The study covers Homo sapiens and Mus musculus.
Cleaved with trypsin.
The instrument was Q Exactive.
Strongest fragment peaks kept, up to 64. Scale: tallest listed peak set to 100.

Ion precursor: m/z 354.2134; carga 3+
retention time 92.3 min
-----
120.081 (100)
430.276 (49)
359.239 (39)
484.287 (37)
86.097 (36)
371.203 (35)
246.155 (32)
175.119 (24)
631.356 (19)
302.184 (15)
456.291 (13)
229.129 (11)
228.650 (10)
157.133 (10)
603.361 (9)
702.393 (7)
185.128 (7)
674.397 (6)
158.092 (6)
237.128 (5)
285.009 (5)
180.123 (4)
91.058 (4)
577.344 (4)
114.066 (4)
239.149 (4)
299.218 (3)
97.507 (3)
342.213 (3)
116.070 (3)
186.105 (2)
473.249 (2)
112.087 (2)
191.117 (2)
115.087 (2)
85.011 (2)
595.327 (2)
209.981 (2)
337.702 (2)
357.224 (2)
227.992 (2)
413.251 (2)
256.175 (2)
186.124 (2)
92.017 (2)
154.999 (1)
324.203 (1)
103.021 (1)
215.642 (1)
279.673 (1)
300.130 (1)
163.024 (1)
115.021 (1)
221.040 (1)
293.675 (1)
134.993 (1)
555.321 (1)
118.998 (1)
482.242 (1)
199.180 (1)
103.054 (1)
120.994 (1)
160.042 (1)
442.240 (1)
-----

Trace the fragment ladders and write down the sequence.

Charge 3+ and m/z 354.2134 put the neutral mass of the precursor at 1059.618 Da.

y series, read from the C-terminus, beginning at water plus a proton (19.018):
y1 175.119: +156.101 = R
y2 246.155: +71.036 = A
y3 359.239: +113.084 = L/I
y4 430.276: +71.037 = A
y5 577.344: +147.068 = F
From the last y ion up to MH+: 483.28 = residues left unassigned

Start at 1.007 (a proton) and follow the b series from the N-terminus:
b2 256.175: +255.168 = a gap that may be R + V (this step gives no order)
b3 371.203: +115.028 = D
b4 484.287: +113.084 = L/I
b5 631.356: +147.069 = F
b6 702.393: +71.037 = A
Remaining mass between the last b ion and MH+ - H2O: 340.22 = residues left unassigned

The steps fix {255.168}DLFALAR, where a mass stands for residues that they leave open. I and L are not distinguished.

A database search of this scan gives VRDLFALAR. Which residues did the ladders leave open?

The gap of 255.168 is VR, calculated 255.170.
The whole peptide comes to 1059.619 Da, against 1059.618 measured.

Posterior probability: 99%
Interpreted peaks: 86.097: imm(L/I) | 112.087: imm(R-NH3) | 120.081: b2-NH3++ | 157.133: internal AL-CO | 158.092: y1-NH3 | 175.119: y1 | 180.123: y3++ | 185.128: internal AL | 186.105: b3++ | 215.642: y4++ | 229.129: y2-NH3 | 239.149: b2-NH3 | 246.155: y2 | 256.175: b2 | 342.213: y3-NH3 | 359.239: y3 | 371.203: b3 | 413.251: y4-NH3 | 430.276: y4 | 456.291: a4 | 484.287: b4 | 577.344: y5 | 603.361: a5 | 631.356: b5 | 674.397: a6 | 702.393: b6